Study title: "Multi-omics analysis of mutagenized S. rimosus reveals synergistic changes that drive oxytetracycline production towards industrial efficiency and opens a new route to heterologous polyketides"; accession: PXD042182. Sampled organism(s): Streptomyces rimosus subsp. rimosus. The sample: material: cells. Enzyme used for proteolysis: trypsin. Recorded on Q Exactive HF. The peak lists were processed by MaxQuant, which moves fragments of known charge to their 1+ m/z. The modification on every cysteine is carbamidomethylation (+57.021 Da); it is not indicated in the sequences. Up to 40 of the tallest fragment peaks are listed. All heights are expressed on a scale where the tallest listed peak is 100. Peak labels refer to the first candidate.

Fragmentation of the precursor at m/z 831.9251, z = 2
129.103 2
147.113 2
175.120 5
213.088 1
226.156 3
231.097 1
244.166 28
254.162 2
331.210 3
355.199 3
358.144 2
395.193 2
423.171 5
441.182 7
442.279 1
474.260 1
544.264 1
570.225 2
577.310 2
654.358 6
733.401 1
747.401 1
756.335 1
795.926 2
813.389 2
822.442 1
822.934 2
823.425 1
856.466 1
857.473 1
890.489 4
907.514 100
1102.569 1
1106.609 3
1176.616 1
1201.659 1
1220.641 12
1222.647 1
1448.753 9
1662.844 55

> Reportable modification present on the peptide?
No modification to report.

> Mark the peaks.
175.120	y1
213.088	int(PD)
254.162	int(PR)
331.210	y3
544.264	b5
577.310	int(PRPPE)
654.358	y6
890.489	y8-NH3
907.514	y8
1102.569	y10-NH3
1220.641	y11
1448.753	y13
1662.844	precursor

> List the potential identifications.
VDLDTPDPRPPEGVR 99%